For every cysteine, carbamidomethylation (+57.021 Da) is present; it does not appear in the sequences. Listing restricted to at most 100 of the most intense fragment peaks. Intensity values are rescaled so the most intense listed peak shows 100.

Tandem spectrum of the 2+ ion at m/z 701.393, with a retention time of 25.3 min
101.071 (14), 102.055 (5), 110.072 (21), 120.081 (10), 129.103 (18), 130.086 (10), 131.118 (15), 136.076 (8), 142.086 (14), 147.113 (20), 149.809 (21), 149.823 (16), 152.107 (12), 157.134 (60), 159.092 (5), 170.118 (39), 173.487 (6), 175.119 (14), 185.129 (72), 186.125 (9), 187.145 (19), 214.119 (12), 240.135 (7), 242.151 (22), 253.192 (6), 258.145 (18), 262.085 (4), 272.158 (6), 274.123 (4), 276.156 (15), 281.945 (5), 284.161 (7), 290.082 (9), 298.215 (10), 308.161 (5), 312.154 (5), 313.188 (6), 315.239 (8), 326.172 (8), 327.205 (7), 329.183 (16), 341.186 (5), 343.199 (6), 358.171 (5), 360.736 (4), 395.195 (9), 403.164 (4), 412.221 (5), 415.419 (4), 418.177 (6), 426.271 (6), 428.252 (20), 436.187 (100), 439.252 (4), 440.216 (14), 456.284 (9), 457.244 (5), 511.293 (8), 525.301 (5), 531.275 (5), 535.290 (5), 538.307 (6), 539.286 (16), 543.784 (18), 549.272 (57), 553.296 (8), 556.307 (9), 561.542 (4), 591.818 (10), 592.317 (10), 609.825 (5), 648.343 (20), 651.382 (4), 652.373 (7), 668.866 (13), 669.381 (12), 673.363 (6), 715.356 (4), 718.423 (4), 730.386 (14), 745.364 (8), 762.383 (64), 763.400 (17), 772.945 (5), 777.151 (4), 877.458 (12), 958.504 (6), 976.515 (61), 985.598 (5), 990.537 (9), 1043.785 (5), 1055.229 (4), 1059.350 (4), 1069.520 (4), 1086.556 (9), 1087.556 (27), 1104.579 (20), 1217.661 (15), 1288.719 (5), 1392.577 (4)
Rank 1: LALQK[hydroxyisobutyryl]NVICEK
Estimated confidence: probable, 90%
Not ruled out: n/a
Elemental formula: C61H108N16O19S | Intensity explained: 60% | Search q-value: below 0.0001 | Source protein: DnaJ homolog subfamily A member 4 (Dnaja4, Q9JMC3) | Residues: 127-137 | Taxon: Mus musculus | Neutral mass: 1400.771 Da | Residues whose order the peaks leave open: L1-A2
Peak identities:
101.071  Q immonium
102.055  E immonium
129.103  y1-H2O
130.086  y1-NH3
147.113  y1
157.134  a2
185.129  b2
186.125  internal-NV-CO
214.119  internal-NV
242.151  internal-LQ
258.145  y2-H2O
262.085  internal-CE-CO
274.123  internal-IC
276.156  y2
290.082  internal-CE
298.215  b3
313.188  internal-ALQ
327.205  internal-NVI
329.183  internal-K[hydroxyisobutyryl]N
343.199  internal-QK[hydroxyisobutyryl]
403.164  internal-ICE
418.177  y3-H2O
426.271  b4
428.252  internal-K[hydroxyisobutyryl]NV
436.187  y3
456.284  internal-LQK[hydroxyisobutyryl]
457.244  internal-QK[hydroxyisobutyryl]N
543.784  y8-H2O++
549.272  y4
556.307  internal-QK[hydroxyisobutyryl]NV
648.343  y5
745.364  y6-NH3
762.383  y6
958.504  y7-H2O
976.515  y7
1086.556  y8-H2O
1087.556  y8-NH3
1104.579  y8
1217.661  y9

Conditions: The biological material was derived from Mus musculus. Enzyme: trypsin. Recorded with HCD fragmentation (instrument: Q Exactive Plus).